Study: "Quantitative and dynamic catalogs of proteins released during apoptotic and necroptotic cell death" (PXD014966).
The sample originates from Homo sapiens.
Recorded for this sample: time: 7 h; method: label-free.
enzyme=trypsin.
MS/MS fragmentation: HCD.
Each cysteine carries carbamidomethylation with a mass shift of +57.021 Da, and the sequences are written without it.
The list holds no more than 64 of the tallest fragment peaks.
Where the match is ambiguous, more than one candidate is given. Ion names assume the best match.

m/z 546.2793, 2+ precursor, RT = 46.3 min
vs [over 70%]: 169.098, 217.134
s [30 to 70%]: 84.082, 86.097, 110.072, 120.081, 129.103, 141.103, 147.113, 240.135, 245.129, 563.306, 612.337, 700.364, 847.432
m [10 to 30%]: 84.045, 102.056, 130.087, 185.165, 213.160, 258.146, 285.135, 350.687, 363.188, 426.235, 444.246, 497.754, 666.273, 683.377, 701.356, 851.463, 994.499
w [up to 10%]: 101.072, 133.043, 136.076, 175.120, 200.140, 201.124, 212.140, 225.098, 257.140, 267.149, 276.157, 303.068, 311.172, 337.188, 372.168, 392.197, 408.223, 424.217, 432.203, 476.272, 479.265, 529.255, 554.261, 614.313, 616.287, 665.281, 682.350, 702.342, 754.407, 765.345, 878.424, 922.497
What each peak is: y_1 147.113, y_2 276.157, y_3 363.188, y_4 476.272, y_5 563.306, y_6 700.364, y_6²⁺ 350.687, y_7 847.432, y_7²⁺ 424.217, y_8 994.499, y_8²⁺ 497.754, b_2 245.129, b_3 392.197, b_4 529.255, b_5 616.287, y_1-H2O 129.103, y_1-NH3 130.087, y_2-H2O 258.146, y_6-H2O 682.350, a_2 217.134, internal SL 201.124, internal HS 225.098, internal FH-CO 257.140, internal FH 285.135, internal FHS 372.168, internal FFH 432.203, imm. E-H2O 84.045, imm. K-NH3 84.082, imm. L/I 86.097, imm. E 102.056, imm. H 110.072, imm. F 120.081
Peptide: PFFHSLSEK (90%); alternatively TPNLRM[+15.9949]SEK (5%)
Formula: C52H74N12O14
Precursor error: -0.6 ppm
Measured neutral mass: 1090.544 Da